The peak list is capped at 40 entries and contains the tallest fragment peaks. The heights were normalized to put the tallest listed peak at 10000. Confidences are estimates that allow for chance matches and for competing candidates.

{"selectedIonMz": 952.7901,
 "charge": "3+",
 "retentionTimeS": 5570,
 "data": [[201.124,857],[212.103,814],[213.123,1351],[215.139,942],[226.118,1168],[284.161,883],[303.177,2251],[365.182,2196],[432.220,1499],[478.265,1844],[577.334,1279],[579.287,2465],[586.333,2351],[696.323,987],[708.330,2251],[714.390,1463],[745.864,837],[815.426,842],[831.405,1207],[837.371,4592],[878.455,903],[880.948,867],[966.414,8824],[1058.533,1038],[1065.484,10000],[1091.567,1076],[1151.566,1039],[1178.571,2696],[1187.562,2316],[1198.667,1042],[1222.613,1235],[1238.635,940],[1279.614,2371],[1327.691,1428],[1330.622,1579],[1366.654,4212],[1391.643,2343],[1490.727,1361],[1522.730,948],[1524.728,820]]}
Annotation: 215.139 -> TL internal, 303.177 -> y2, 432.220 -> y3, 579.287 -> y4, 696.323 -> b12(2+), 708.330 -> y5, 745.864 -> b13(2+), 815.426 -> b7, 837.371 -> y6, 966.414 -> y7, 1058.533 -> b9, 1065.484 -> y8, 1178.571 -> y9, 1187.562 -> b10, 1279.614 -> y10, 1366.654 -> y11, 1391.643 -> b12, 1490.727 -> b13, 1522.730 -> y13
Putative peptide: AKLLEEMDQEFGVSTLVEEEFEQR, 0.99
Chemical formula: C124H194N30O45S; Organism: Mus musculus; Order not fixed by the main ion series: A1-M7, D8-Q9, Q23-R24

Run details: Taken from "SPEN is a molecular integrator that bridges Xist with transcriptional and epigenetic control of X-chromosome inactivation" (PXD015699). Organism: Mus musculus. Conditions of this sample: material: nuclear extract; extract: GFP-trap immunoprecipitate. The proteins had been digested by trypsin. Spectra from Q Exactive HF-X, fragmentation method HCD.